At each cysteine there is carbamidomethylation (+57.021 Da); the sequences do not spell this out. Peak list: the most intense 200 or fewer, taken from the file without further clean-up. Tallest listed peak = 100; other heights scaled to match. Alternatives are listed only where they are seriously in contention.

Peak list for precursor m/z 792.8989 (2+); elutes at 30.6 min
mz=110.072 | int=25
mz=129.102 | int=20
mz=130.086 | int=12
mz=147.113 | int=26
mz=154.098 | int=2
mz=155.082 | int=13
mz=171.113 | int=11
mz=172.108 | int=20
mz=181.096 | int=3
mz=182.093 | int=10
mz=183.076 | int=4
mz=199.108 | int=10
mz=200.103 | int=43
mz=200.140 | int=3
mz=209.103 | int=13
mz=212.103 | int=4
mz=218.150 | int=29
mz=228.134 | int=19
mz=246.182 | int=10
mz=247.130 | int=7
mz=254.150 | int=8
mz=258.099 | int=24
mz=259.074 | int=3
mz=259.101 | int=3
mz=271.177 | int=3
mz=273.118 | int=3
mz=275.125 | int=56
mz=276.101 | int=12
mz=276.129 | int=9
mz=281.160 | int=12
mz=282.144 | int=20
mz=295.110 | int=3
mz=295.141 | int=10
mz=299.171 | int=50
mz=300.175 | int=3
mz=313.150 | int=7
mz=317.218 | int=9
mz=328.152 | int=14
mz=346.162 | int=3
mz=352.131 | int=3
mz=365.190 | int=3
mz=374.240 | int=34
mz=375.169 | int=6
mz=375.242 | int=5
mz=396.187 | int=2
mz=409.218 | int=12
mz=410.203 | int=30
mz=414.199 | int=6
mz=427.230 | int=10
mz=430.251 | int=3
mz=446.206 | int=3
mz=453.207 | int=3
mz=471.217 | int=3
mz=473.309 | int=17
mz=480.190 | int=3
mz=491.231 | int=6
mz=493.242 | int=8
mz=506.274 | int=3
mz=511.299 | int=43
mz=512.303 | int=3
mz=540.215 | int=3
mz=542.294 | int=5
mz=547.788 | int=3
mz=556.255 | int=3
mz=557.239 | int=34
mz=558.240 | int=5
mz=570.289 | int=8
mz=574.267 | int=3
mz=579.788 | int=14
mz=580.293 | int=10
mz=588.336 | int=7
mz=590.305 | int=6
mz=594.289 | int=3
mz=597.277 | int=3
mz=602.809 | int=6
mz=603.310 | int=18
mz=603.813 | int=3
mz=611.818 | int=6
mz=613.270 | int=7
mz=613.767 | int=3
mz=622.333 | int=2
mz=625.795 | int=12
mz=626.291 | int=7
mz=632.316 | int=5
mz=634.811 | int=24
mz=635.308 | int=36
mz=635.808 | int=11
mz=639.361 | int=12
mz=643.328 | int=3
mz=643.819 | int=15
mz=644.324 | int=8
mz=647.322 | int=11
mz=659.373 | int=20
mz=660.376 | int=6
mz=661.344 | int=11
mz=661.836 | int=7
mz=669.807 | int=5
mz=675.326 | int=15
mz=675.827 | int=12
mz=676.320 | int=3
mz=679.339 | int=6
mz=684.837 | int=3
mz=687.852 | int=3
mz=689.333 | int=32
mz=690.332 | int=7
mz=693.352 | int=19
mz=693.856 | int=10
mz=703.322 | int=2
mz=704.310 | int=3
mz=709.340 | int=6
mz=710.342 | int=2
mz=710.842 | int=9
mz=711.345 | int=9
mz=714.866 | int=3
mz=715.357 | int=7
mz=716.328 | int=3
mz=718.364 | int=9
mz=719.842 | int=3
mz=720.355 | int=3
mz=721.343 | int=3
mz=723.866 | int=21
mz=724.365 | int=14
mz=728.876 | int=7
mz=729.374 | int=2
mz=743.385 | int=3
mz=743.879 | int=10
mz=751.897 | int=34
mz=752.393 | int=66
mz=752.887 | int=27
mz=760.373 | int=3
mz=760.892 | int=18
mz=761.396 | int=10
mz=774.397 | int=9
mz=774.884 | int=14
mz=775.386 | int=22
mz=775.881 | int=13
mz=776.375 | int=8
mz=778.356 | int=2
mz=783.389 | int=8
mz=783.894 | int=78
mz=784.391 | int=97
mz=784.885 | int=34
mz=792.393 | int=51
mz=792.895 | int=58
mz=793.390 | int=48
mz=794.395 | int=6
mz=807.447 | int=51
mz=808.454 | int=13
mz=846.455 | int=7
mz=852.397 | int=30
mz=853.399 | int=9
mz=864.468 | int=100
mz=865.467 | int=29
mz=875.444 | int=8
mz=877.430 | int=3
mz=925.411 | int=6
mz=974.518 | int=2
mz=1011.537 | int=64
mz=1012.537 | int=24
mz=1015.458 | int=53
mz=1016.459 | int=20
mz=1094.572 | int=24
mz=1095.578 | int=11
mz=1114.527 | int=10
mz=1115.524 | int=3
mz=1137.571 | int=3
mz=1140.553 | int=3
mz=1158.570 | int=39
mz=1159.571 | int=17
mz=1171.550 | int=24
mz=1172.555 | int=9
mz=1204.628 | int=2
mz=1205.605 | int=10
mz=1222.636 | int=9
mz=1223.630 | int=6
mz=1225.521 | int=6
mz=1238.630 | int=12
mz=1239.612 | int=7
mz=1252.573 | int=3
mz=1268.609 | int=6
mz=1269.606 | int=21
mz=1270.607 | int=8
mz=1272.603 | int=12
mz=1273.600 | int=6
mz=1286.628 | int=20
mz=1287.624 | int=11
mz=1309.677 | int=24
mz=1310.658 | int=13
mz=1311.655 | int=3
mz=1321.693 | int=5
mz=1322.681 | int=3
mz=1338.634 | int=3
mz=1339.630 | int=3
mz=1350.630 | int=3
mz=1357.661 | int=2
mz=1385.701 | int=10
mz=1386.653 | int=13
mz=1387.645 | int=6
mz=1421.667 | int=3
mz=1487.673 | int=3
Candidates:
  QAVQM(ox)FGPAQHGVAK	99%
Mods: oxidation on M5
Calculated monoisotopic mass: 1583.7878 Da
Precursor mass error: -2.9 ppm
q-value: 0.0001
Marked peaks: y9 = 864.47; parent-NH3(2+) = 784.39; parent-H2O(2+) = 783.89; y10 = 1011.54; y8 = 807.45; b3 = 299.17; y5 = 511.30; b2 = 200.10; y11 = 1158.57; y12-NH3(2+) = 635.31; b5-NH3 = 557.24; parent-NH3(2+) M+1 = 784.89; y4 = 374.24; b4-NH3 = 410.20; y2 = 218.15; y9 M+1 = 865.47; y1 = 147.11; Imm-H = 110.07; y11-CH4SO = 1094.57; y10 M+1 = 1012.54; y12-NH3 = 1269.61; y12 = 1286.63; y1-H2O = 129.10; b3-NH3 = 282.14; a2 = 172.11; VQ internal = 228.13; y13(2+) = 693.35; y11 M+1 = 1159.57; b13-H2O(2+) = 675.33; y12(2+) = 643.82; y11(2+) = 579.79; y8 M+1 = 808.45; GP internal = 155.08; y1-NH3 = 130.09; b12-H2O(2+) = 625.80; b13-H2O(2+) M+1 = 675.83; b4-H2O = 409.22; y6 = 639.36; b3-H2O = 281.16; QM(ox) internal = 276.10; AV internal = 171.11; y12 M+1 = 1287.62; y12-NH3(2+) M+1 = 635.81; y11-CH4SO M+1 = 1095.58; y11(2+) M+1 = 580.29; y13(2+) M+1 = 693.86; b2-H2O = 182.09; b4 = 427.23; y13 = 1385.70; y12-CH4SO = 1222.64; y3 = 317.22; b14-H2O(2+) = 710.84; b14-H2O(2+) M+1 = 711.35; y12(2+) M+1 = 644.32; y12-NH3 M+1 = 1270.61; b12-H2O(2+) M+1 = 626.29; y14(2+) = 728.88; y12-CH4SO(2+) = 611.82; VQM(ox) internal = 375.17; y12-CH4SO M+1 = 1223.63; PAQHGV internal = 590.31; b5-NH3 M+1 = 558.24; y13-CH4SO = 1321.69; y4 M+1 = 375.24; b2-NH3 = 183.08; y2-H2O = 200.14; b13-NH3 = 1350.63; y10(2+) = 506.27; b11-H2O(2+) = 597.28; a3 = 271.18; b5-H2O = 556.26; b5 = 574.27; M(ox)F internal = 295.11; b3 M+1 = 300.18; QM(ox)FG internal = 480.19; M(ox)FG internal = 352.13; AVQM(ox) internal = 446.21; HGVA internal = 365.19; y14-NH3(2+) = 720.36; y5 M+1 = 512.30; y11-CH4SO(2+) = 547.79; b6-NH3 = 704.31; b14-NH3 = 1421.67; y13-NH3(2+) = 684.84; b14(2+) = 719.84; b7 = 778.36; y6-NH3 = 622.33; b6-H2O = 703.32; y14(2+) M+1 = 729.37

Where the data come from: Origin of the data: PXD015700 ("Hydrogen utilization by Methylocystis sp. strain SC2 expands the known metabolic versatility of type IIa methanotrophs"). The sample derives from Methylocystis hydrogenophila. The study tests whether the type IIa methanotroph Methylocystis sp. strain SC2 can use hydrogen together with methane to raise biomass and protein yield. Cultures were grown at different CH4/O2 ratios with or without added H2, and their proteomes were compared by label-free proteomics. Conditions of this sample: strain: SC2; material: cells. The peptides come from proteins digested with trypsin. Data were collected on Q Exactive.